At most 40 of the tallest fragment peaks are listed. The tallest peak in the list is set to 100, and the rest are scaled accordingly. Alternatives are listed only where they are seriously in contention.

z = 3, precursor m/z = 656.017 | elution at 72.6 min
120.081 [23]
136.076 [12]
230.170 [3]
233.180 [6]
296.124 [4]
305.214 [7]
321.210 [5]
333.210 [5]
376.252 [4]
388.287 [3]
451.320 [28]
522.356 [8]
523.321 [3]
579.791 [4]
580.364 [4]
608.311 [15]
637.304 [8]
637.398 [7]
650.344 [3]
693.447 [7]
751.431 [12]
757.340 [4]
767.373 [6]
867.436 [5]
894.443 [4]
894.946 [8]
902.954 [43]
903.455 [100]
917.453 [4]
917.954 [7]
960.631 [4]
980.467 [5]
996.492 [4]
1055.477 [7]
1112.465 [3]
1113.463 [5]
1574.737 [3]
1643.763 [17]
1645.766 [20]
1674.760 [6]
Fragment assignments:
451.320,y1
580.364,y2
693.447,y3
608.311,y8++
376.252,b1
523.321,b2
751.431,b4
650.344,parent-NH3+++
120.081,imm F
305.214,whole tag
ID: [TMTpro]-AFLDNAAEDLEK[TMTpro] + a sodium ion in place of a proton (+21.982 Da) (site open)
Match confidence: fairly confident
Runners-up: none
Protein: Ryanodine receptor 2 (Ryr2, E9Q401); Protein positions: 3058-3069; Species: Mus musculus; Neutral mass: 1965.029 Da

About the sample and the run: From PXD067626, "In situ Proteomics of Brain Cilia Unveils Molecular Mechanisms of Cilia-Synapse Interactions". Sample from Mus musculus. Experimental condition: extract: streptavidin-enriched biotinylated proteins; fraction: fraction 4. Peptides were produced with trypsin as the protease. Fragmentation method: HCD.